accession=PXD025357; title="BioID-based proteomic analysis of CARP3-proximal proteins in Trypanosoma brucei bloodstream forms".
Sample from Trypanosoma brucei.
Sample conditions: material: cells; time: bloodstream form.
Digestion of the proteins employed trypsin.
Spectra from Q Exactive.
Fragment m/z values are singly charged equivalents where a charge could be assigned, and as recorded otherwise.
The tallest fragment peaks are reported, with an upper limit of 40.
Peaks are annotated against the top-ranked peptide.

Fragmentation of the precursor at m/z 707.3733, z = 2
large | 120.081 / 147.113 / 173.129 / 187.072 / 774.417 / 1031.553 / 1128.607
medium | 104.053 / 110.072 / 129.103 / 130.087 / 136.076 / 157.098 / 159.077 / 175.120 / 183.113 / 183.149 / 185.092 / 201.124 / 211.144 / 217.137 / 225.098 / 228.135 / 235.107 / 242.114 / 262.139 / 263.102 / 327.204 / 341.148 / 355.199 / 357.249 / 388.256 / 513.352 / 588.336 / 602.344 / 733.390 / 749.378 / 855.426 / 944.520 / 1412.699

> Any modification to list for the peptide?
No.

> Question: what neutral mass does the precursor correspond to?
The m/z less the proton mass (1.00728), all multiplied by 2, is 1412.732 Da.

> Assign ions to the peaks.
147.113 y1 +K, 388.256 y4 +AGL, 588.336 y6 +AE, 774.417 y7 +W, 944.520 y9 +GL, 1031.553 y10 +S, 1128.607 y11 +P, 187.072 b2 +GE, 129.103 y1-H2O, 130.087 y1-NH3, 159.077 a2, 157.098 int. PS-CO, 185.092 int. PS, 242.114 int. PSG, 355.199 int. PSGL

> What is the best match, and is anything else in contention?
GEVPSGLWAEAGLK
Estimated confidence: very high, 99%

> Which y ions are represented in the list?
y1, y4, y6, y7, y9, y10 and y11.

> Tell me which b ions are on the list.
b2.

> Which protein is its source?
Uncharacterized protein (Tb11.01.5170, Q382I0), residues 20 to 33.